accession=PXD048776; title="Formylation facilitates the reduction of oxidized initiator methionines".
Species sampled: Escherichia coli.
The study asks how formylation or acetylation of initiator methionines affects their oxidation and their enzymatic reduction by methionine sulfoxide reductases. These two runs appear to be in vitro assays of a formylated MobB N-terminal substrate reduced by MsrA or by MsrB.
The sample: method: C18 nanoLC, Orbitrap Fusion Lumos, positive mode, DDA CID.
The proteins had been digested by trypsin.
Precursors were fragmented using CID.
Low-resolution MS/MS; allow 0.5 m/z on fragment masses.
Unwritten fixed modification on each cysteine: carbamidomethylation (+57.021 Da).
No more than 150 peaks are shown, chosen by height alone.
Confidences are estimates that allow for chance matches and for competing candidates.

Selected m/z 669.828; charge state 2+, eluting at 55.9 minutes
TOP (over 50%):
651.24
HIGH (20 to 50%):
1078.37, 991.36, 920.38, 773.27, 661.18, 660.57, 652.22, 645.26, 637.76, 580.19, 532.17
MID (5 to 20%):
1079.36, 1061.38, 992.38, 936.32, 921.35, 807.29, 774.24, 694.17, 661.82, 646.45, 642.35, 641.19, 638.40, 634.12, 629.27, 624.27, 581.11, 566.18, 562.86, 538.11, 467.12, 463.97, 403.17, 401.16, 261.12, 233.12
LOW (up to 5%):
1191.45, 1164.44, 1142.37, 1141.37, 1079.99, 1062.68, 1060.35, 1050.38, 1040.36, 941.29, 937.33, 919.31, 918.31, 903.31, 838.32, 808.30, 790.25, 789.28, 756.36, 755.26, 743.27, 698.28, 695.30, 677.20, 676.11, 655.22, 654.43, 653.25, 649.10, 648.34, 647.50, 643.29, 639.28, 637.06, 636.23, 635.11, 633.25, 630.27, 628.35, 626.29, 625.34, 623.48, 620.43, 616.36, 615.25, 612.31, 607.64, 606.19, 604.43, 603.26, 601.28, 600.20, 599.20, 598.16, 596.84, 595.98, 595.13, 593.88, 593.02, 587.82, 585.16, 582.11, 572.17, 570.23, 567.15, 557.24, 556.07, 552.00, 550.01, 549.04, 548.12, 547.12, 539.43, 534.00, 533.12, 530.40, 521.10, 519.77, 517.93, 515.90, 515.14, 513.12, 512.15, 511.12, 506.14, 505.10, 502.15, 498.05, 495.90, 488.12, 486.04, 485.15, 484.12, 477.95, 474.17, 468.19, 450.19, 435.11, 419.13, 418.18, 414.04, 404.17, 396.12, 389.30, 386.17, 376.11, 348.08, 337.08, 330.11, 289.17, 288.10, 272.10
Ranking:
* M[Oxidation]LSAFQLENNR [0.99]
Modified residues: oxidation on M1 | Explained intensity: 43% | Backbone bonds with an ion: 9 of 10 | From protein: Magnesium transport protein CorA (corA, P0ABI6) | Measured neutral mass: 1337.641 Da
Fragment annotation: 1078.37 -> y9 | 920.38 -> y7 | 773.27 -> y6 | 532.17 -> y4 | 645.26 -> y5 | 991.36 -> y8 | 660.57 -> parent-H2O²⁺ | 403.17 -> y3 | 1079.36 -> y9 isotope | 261.12 -> b2 | 807.29 -> b7 | 566.18 -> b5 | 936.32 -> b8 | 921.35 -> y7 isotope | 233.12 -> a2 | 992.38 -> y8 isotope | 694.17 -> b6 | 401.16 -> b4-H2O | 774.24 -> y6 isotope | 646.45 -> y5 isotope | 1061.38 -> y9-NH3 | 330.11 -> b3-H2O | 533.12 -> y4 isotope | 348.08 -> b3 | 755.26 -> y6-H2O | 789.28 -> b7-H2O | 937.33 -> b8 isotope | 419.13 -> b4 | 1164.44 -> b10 | 1050.38 -> b9 | 548.12 -> b5-H2O | 677.20 -> b6-NH3 | 808.30 -> b7 isotope | 289.17 -> y2 | 404.17 -> y3 isotope | 695.30 -> b6 isotope | 567.15 -> b5 isotope